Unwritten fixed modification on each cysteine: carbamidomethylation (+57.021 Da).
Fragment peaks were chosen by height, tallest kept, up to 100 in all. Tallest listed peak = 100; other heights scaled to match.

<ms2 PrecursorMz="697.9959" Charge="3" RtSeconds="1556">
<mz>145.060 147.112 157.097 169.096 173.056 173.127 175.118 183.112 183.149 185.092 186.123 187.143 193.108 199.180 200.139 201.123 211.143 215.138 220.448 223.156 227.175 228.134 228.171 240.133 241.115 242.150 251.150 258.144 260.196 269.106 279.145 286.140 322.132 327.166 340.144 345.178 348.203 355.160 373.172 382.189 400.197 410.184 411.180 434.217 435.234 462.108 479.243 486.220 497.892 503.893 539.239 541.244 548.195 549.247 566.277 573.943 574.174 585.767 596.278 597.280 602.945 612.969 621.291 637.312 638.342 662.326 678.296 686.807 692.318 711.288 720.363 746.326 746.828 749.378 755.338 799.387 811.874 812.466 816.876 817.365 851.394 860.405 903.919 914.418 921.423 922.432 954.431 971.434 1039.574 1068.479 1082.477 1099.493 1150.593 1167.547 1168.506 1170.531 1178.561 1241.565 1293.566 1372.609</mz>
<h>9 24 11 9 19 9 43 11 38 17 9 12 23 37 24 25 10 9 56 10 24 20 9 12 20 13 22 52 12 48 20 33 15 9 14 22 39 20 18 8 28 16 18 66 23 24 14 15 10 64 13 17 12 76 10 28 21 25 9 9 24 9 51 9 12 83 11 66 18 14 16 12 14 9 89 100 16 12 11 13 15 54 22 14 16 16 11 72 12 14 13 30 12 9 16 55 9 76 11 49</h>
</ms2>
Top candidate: N(deam)GLSPIHMAAQGDHLDCVR
Estimated probability: 95%
Other candidates: nothing close
Mods: deamidation on N1 | Formula: C86H138N28O29S2 | Explained intensity: 69% | Backbone bonds with an ion: 16 of 18 | Precursor neutral mass: 2090.966 Da | Stretches of unproven order: N1-G2, C17-V18
Peak identities: a2 (145.06); internal-SP-28 (157.10); b2 (173.06); internal-LS-28 (173.13); y1 (175.12); internal-LS-18 (183.11); internal-PI-28 (183.15); internal-SP (185.09); internal-LS (201.12); internal-PI (211.14); internal-IH-28 (223.16); internal-IH (251.15); a3 (258.14); internal-HM (269.11); b3 (286.14); internal-HMA (340.14); a4 (345.18); internal-PIH (348.20); b4-18 (355.16); b4 (373.17); internal-IHM (382.19); y6(2+) (400.20); internal-HMAA (411.18); y3 (434.22); internal-SPIH (435.23); internal-PIHM (479.24); y8(2+) (486.22); y9-18(2+) (541.24); y4 (549.25); b6-17 (566.28); y10(2+) (585.77); y16(3+) (602.95); y11(2+) (621.29); y5 (662.33); y12-17(2+) (678.30); y12(2+) (686.81); parent-17(3+) (692.32); b7 (720.36); y13-18(2+) (746.33); y13-17(2+) (746.83); y13(2+) (755.34); y6 (799.39); y14(2+) (811.87); y15(2+) (860.41); y16(2+) (903.92); y7 (914.42); b9 (922.43); y8 (971.43); y9-17 (1082.48); y9 (1099.49); y10 (1170.53); b12 (1178.56); y11 (1241.57); y12 (1372.61)

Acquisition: Enzyme: trypsin. Spectra were recorded on Q Exactive HF using HCD fragmentation.